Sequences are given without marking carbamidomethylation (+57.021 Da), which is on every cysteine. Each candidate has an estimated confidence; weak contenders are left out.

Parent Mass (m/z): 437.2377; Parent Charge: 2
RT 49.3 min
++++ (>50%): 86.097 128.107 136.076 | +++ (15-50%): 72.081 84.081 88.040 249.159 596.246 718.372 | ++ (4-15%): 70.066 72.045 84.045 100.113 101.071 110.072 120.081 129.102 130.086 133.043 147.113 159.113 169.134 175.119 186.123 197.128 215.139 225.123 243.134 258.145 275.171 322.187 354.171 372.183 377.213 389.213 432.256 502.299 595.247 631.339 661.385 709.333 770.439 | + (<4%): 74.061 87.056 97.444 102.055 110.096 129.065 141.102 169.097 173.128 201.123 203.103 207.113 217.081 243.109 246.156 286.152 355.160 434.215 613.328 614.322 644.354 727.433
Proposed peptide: [Acetyl]-LSELNQK (prob. 85%); or something unlisted (prob. 15%)
Modifications: acetylation on the N-terminus
Backbone bonds with an ion: 6 of 6
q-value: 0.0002
Source protein: Spectrin alpha chain, non-erythrocytic 1 (Sptan1, P16546)
Protein positions: 865-871
Explained peaks:
- Imm-E-H2O, 84.045
- Imm-K-NH3, 84.081
- Imm-L/I, 86.097
- Imm-N, 87.056
- Imm-Q, 101.071
- Imm-E, 102.055
- a1, 128.107
- y1-H2O, 129.102
- y1-NH3, 130.086
- y1, 147.113
- a2, 215.139
- internal-SE, 217.081
- b2-H2O, 225.123
- internal-NQ, 243.109
- b2, 243.134
- y2-NH3, 258.145
- y2, 275.171
- y3, 389.213
- y4, 502.299
- y5-H2O, 613.328
- y5, 631.339
- y6, 718.372

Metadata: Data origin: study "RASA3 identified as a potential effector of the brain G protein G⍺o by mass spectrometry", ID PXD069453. The biological source of the sample is Mus musculus. Protein digestion was performed with trypsin. These are HCD spectra acquired on Q Exactive Plus.